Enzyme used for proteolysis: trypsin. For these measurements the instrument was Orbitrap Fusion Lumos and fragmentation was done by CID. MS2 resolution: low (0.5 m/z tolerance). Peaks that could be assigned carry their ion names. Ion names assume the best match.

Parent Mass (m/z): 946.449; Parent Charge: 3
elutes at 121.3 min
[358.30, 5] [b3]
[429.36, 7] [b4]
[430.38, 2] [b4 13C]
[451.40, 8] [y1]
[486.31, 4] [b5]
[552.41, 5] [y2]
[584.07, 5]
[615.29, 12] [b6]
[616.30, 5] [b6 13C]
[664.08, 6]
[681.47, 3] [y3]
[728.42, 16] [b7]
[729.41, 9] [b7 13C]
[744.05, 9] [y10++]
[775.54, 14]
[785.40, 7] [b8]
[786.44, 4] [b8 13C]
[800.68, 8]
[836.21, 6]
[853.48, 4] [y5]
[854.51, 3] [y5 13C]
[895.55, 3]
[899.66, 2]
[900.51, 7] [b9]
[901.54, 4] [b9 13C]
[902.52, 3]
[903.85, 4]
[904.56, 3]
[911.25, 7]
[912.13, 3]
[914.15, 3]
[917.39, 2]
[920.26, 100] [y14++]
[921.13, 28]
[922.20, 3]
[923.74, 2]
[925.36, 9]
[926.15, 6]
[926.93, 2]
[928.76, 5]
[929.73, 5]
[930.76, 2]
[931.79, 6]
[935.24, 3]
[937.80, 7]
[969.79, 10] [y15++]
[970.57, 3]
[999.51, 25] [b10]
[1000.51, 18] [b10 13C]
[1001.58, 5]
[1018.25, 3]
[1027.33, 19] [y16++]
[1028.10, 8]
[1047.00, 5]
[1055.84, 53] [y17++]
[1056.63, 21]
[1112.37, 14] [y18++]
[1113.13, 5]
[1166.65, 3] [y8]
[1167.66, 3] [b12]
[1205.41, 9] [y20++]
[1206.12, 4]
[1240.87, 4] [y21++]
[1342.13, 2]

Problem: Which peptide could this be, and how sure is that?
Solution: (+42.01)-MLAAGEIGDVPAALC(+57.02)C(+57.02)PESGDETK(+304.21)
Estimated probability: 0.99
Lower-ranked matches: -

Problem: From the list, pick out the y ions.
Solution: y1, y2, y3, y5, y8, y10, y14, y15, y16, y17, y18, y20 and y21.